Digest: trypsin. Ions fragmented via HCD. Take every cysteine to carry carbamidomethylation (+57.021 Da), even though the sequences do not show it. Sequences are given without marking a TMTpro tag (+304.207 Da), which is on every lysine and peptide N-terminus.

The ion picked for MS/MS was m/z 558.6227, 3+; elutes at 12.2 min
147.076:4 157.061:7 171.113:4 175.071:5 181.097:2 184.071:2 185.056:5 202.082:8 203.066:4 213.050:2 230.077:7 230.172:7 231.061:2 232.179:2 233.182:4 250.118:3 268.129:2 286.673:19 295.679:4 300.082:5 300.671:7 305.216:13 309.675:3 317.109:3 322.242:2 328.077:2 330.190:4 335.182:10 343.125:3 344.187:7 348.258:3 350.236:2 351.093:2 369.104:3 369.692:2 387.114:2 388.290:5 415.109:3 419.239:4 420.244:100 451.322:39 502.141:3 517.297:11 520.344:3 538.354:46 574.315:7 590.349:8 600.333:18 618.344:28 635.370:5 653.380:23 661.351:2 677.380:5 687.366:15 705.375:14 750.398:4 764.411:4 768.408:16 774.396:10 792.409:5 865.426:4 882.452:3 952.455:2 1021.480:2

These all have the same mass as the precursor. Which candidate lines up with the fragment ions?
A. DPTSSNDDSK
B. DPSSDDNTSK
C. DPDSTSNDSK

Option A.

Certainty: confident
Matched peaks:
- 147.076: internal-SS-CO
- 157.061: internal-SS-H2O
- 175.071: internal-SS
- 184.071: internal-SN-H2O
- 185.056: internal-DS-H2O
- 202.082: internal-SN
- 203.066: internal-DS
- 230.077: internal-ND
- 231.061: internal-DD
- 305.216: cleaved tag
- 317.109: internal-SND
- 420.244: b1
- 451.322: y1
- 517.297: b2
- 520.344: y2-H2O
- 538.354: y2
- 590.349: a3
- 600.333: b3-H2O
- 618.344: b3
- 635.370: y3-H2O
- 653.380: y3
- 677.380: a4
- 687.366: b4-H2O
- 705.375: b4
- 750.398: y4-H2O
- 764.411: a5
- 768.408: y4
- 774.396: b5-H2O
- 792.409: b5
- 865.426: y5-NH3
- 882.452: y5
- 952.455: y6-NH3
- 1021.480: b7